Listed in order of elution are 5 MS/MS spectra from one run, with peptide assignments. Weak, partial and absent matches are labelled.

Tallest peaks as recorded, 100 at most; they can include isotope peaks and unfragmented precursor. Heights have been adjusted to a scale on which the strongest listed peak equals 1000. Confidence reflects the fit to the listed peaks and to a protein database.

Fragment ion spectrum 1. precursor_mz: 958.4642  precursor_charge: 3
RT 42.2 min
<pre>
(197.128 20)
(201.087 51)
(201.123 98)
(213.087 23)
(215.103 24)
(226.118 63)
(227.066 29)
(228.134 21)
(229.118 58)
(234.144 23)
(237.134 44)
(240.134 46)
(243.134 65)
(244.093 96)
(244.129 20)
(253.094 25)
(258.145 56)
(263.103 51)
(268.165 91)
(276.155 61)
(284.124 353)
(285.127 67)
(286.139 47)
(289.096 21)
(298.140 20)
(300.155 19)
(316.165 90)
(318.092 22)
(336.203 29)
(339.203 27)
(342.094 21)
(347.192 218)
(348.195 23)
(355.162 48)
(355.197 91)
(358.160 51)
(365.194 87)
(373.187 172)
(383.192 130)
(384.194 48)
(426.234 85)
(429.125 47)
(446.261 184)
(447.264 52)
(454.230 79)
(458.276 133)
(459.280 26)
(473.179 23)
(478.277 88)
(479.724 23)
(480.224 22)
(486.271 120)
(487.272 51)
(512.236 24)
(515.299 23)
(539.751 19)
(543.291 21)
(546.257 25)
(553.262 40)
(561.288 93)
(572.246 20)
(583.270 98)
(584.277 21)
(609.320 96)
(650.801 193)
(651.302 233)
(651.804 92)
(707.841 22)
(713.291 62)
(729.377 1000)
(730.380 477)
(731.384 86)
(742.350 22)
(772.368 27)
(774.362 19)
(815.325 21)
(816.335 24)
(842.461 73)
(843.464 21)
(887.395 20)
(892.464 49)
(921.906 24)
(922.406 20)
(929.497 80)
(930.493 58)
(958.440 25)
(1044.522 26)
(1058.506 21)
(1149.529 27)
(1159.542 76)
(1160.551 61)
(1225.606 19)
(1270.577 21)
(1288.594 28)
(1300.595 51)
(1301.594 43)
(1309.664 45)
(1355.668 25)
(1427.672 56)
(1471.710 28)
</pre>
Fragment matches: 276.155 (y2), 347.192 (y3), 446.261 (y4), 561.288 (y5), 729.377 (y7), 365.194 (y7^2), 842.461 (y8), 929.497 (y9), 1044.522 (y10), 1159.542 (y11), 1288.594 (y12), 268.165 (b3), 339.203 (b4), 486.271 (b5), 543.291 (b6), 1355.668 (b13), 258.145 (y2-H2O), 1270.577 (y12-H2O), 458.276 (a5), 515.299 (a6), 284.124 (internal PAD), 286.139 (internal ADV), 300.155 (internal VAE), 316.165 (internal PAF), 318.092 (internal DDS), 358.160 (internal DLE), 373.187 (internal PAFG), 383.192 (internal PADV), 454.230 (internal PADVA), 473.179 (internal YGHD), 480.224 (internal HDVQ), 583.270 (internal PADVAE), 285.127 (internal PAD 13C), 348.195 (y3 13C), 384.194 (internal PADV 13C), 447.264 (y4 13C), 459.280 (a5 13C), 487.272 (b5 13C), 584.277 (internal PADVAE 13C), 730.380 (y7 13C), 731.384 (y7 13C2), 843.464 (y8 13C), 930.493 (y9 13C), 1160.551 (y11 13C)
Call: GLPAFGIYGHDVQDLEDDSIPADVAEK picked at isotope +2 [98%]
Monoisotopic mass: 2870.3610 Da; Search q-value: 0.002

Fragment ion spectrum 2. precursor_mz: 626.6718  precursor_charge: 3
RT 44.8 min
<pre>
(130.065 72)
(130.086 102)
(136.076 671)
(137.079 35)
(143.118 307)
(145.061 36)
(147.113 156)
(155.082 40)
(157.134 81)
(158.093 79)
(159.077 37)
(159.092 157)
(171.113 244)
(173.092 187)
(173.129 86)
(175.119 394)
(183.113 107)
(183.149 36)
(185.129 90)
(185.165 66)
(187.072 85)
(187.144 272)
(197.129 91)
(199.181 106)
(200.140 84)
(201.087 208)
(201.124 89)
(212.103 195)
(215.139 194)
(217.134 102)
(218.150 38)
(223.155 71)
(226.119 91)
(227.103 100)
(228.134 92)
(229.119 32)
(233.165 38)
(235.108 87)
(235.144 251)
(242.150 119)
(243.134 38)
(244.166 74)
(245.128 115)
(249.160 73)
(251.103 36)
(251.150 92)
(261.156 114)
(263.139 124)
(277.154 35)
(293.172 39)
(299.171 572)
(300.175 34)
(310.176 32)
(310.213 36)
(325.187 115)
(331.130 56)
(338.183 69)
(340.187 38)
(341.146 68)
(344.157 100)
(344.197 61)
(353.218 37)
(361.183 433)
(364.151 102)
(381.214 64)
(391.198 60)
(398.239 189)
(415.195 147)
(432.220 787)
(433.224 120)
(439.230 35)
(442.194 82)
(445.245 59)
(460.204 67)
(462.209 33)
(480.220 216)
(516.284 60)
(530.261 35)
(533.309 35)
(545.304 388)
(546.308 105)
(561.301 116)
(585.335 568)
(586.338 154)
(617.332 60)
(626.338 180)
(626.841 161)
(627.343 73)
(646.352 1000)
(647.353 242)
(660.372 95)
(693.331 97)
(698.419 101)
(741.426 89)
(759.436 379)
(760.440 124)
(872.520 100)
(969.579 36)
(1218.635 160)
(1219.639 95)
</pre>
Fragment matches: 175.119 (y1), 361.183 (y3), 432.220 (y4), 545.304 (y5), 646.352 (y6), 759.436 (y7), 872.520 (y8), 1218.635 (y12), 171.113 (b2), 299.171 (b3), 398.239 (b4), 561.301 (b5), 660.372 (b6), 158.093 (y1-NH3), 344.157 (y3-NH3), 415.195 (y4-NH3), 741.426 (y7-H2O), 381.214 (b4-NH3), 143.118 (a2), 533.309 (a5), 145.061 (internal GS), 157.134 (internal IA-CO), 159.077 (internal GE-CO), 173.129 (internal SL-CO), 183.113 (internal SL-H2O), 185.129 (internal IA), 187.072 (internal GE), 187.144 (internal LT-CO), 197.129 (internal LT-H2O), 200.140 (internal QV-CO), 201.124 (internal SL), 215.139 (internal LT), 228.134 (internal QV), 235.144 (internal VY-CO), 242.150 (internal LQ), 263.139 (internal VY), 391.198 (internal QVY), 136.076 (imm Y), 137.079 (imm Y 13C), 300.175 (b3 13C), 433.224 (y4 13C), 546.308 (y5 13C), 647.353 (y6 13C), 760.440 (y7 13C), 1219.639 (y12 13C)
Call: GLQVYVN(+0.98)GSSLLTIAGER [90%]
Monoisotopic mass: 1876.9894 Da

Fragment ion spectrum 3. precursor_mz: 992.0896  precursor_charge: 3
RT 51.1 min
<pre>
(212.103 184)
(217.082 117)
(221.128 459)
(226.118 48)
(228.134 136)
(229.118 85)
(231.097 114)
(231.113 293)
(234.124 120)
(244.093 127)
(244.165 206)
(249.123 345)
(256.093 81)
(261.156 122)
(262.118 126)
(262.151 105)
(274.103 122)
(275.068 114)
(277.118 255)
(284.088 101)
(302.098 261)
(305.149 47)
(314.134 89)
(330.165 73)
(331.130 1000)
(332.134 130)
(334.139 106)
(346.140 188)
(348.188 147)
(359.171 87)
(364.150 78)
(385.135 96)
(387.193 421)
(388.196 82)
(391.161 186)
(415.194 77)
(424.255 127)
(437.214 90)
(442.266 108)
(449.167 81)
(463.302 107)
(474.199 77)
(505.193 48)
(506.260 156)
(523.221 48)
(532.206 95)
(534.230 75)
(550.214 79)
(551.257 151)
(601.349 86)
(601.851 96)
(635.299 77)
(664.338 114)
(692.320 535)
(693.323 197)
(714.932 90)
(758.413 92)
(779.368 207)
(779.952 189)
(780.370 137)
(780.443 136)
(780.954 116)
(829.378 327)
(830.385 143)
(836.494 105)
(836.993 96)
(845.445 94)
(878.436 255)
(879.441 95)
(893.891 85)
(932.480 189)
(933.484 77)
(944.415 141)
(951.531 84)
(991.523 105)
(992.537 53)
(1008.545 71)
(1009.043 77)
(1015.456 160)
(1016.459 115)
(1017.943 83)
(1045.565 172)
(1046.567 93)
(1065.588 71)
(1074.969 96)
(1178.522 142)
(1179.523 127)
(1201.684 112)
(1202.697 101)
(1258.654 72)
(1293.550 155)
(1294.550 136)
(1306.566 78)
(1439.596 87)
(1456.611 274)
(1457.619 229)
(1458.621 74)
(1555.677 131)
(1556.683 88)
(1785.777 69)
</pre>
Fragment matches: 261.156 (y2), 348.188 (y3), 506.260 (y5), 635.299 (y6), 692.320 (y7), 829.378 (y8), 415.194 (y8^2), 1015.456 (y9), 1178.522 (y10), 1293.550 (y11), 1456.611 (y12), 1555.677 (y13), 1785.777 (y15), 249.123 (b2), 364.150 (b3), 550.214 (b5), 1439.596 (y12-NH3), 231.113 (b2-H2O), 346.140 (b3-H2O), 532.206 (b5-H2O), 221.128 (a2), 244.093 (internal GEG), 256.093 (internal TDG-H2O), 274.103 (internal TDG), 284.088 (internal DGE-H2O), 302.098 (internal DGE), 330.165 (internal TEV), 334.139 (internal GEF), 391.161 (internal FEN), 449.167 (internal DGEF), 693.323 (y7 13C), 830.385 (y8 13C), 1016.459 (y9 13C), 1179.523 (y10 13C), 1294.550 (y11 13C), 1457.619 (y12 13C), 1458.621 (y12 13C2), 1556.683 (y13 13C)
Call: FTDGEFENFTTEVYDYWHGEGTSNK picked at isotope +1 [75%] or FTDGEFEN(+0.98)FTTEVYDYWHGEGTSNK [25%]
The 1 Da shift has two readings: isotope or deamidation.

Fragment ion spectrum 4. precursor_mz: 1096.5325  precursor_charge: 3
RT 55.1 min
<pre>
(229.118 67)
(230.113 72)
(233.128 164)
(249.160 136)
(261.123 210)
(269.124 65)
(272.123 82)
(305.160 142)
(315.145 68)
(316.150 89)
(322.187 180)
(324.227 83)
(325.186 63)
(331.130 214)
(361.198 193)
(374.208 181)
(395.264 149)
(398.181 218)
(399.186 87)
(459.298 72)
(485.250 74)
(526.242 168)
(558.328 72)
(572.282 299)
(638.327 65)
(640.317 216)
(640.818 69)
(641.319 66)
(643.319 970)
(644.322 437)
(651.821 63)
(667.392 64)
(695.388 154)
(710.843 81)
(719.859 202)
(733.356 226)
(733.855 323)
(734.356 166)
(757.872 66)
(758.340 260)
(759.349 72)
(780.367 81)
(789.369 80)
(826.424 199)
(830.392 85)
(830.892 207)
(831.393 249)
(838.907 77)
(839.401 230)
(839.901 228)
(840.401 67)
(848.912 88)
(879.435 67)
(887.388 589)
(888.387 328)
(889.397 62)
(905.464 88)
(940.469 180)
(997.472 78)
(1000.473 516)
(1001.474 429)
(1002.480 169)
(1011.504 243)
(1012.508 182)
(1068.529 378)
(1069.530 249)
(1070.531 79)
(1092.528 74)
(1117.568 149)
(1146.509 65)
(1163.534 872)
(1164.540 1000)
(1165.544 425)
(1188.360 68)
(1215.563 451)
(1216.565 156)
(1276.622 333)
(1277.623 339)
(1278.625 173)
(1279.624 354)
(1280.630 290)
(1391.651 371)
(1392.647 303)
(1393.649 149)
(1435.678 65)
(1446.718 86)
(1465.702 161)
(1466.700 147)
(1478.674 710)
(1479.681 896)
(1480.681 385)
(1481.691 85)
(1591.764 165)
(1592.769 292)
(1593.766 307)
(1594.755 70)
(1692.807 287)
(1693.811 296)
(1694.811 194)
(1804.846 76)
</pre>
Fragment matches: 322.187 (y2), 485.250 (y3), 572.282 (y4), 643.319 (y5), 758.340 (y6), 887.388 (y7), 1000.473 (y8), 1163.534 (y9), 1276.622 (y10), 1391.651 (y11), 1478.674 (y12), 1591.764 (y13), 1692.807 (y14), 261.123 (b2), 374.208 (b3), 558.328 (b5), 695.388 (b6), 826.424 (b7), 940.469 (b8), 1011.504 (b9), 1068.529 (b10), 1279.624 (b12), 640.317 (b12^2), 1465.702 (b13), 733.356 (b13^2), 305.160 (y2-NH3), 1146.509 (y9-NH3), 1164.540 (y20-H2O^2), 838.907 (b15-H2O^2), 839.401 (b15-NH3^2), 233.128 (a2), 667.392 (a6), 229.118 (internal DI), 230.113 (internal QT), 269.124 (internal GPN), 315.145 (internal WQ), 316.150 (internal ISD), 324.227 (internal PLL), 395.264 (internal PLLA), 398.181 (internal PNW), 526.242 (internal PNWQ), 399.186 (internal PNW 13C), 640.818 (b12^2 13C), 641.319 (b12^2 13C2), 644.322 (y5 13C), 733.855 (b13^2 13C), 734.356 (b13^2 13C2), 759.349 (y6 13C), 839.901 (b15-NH3^2 13C), 840.401 (b15-NH3^2 13C2), 888.387 (y7 13C), 889.397 (y7 13C2), 1001.474 (y8 13C), 1002.480 (y8 13C2), 1012.508 (b9 13C), 1069.530 (b10 13C), 1070.531 (b10 13C2), 1277.623 (y10 13C), 1278.625 (y10 13C2), 1280.630 (b12 13C), 1392.647 (y11 13C), 1393.649 (y11 13C2), 1466.700 (b13 13C), 1479.681 (y12 13C), 1480.681 (y12 13C2), 1481.691 (y12 13C3), 1592.769 (y13 13C), 1593.766 (y13 13C2), 1693.811 (y14 13C), 1694.811 (y14 13C2)
Call: YPLLAHMNAGPNWQTISDIYIEDASYFR picked at isotope +2 [98%]
Monoisotopic mass: 3284.5601 Da; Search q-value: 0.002

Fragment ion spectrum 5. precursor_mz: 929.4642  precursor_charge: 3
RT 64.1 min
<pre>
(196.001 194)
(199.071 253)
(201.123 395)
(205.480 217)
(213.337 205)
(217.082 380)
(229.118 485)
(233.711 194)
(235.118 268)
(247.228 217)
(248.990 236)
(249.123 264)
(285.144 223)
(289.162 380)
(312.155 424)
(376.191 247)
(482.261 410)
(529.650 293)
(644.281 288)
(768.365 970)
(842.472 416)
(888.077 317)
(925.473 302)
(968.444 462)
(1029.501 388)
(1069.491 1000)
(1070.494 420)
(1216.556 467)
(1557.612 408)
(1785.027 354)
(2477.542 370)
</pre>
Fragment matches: 289.162 (y2), 376.191 (y3), 768.365 (y6), 968.444 (y8), 1069.491 (y9), 1216.556 (y10), 482.261 (b5), 1070.494 (y9 13C)
Call: LPSPSLFGNDVIDTLFTAEYQTSNR picked at isotope +1 [65%] or LPSPSLFGN(+0.98)DVIDTLFTAEYQTSNR [20%]
The 1 Da shift has two readings: isotope or deamidation.

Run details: Protein digestion was performed with trypsin. Instrument: Q Exactive (fragmentation by HCD).